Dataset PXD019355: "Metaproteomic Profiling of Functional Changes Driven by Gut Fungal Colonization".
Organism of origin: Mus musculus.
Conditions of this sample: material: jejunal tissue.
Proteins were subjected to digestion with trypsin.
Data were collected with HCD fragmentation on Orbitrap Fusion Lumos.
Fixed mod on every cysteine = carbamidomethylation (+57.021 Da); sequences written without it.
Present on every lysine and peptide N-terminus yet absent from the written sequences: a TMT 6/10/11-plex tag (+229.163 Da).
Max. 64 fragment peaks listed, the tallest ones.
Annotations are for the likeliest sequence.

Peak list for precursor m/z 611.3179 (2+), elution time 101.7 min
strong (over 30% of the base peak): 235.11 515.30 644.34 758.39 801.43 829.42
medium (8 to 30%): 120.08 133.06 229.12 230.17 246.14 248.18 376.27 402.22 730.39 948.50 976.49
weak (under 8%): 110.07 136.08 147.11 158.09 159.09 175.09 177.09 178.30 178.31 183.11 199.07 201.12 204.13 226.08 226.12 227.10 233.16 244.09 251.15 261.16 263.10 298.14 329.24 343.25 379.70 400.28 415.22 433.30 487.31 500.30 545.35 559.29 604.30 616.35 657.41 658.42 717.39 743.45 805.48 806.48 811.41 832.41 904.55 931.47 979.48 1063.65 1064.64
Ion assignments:
| m/z | ion |
|---|---|
| 758.39 | b5 |
| 829.42 | b6 |
| 644.34 | b4 |
| 801.43 | a6 |
| 515.30 | b3 |
| 120.08 | immonium F |
| 230.17 | cleaved tag |
| 402.22 | b2 |
| 976.49 | b7 |
| 948.50 | a7 |
| 133.06 | y1 |
| 246.14 | y2 |
| 229.12 | y2-NH3 |
| 730.39 | a5 |
| 233.16 | int. FL-CO |
| 616.35 | a4 |
| 487.31 | a3 |
| 226.08 | int. EN-H2O |
| 261.16 | int. FL |
| 244.09 | int. EN |
| 811.41 | b6-H2O |
Possible identities:
  GDLENAFLN	0.99
Elemental formula: C51[13C]4H85N12[15N]O18; Mass error: -2.3 ppm; Intensity explained: 72%; Bond coverage: 7 of 8; From protein: Annexin A2 (Anxa2, P07356); Protein positions: 250-258; Observed mass: 1220.621 Da; Cleavage: one end was not made by the enzyme; Residues the ladder does not order: G1-D2